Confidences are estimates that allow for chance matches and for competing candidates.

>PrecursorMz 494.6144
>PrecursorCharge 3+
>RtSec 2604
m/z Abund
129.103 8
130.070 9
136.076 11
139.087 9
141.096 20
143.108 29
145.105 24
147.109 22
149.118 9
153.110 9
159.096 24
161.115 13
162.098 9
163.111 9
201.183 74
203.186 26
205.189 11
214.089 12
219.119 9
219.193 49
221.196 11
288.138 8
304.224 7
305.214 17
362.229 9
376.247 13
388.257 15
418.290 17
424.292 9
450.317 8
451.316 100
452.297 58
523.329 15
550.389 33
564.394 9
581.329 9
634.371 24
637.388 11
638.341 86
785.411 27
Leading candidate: [+304.2054]-FADFM[+15.9949]VK[+304.2054]
Assignment confidence: highly likely
Competing matches: none
Elemental formula: C55[13C]14H108N14[15N]2O17S; Theoretical neutral mass: 1480.8209 Da; Bonds covered: 4 of 6; Precursor neutral mass: 1480.821 Da
Peak labels: intact tag 305.21; a1 424.29; y1 451.32; y2 550.39; b3 638.34; b4 785.41

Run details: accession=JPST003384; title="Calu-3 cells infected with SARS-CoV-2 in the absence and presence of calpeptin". Organism: Homo sapiens. Sample conditions: strain: Calu-3; material: cells. Digestion was done with trypsin. Which instrument? TripleTOF 5600.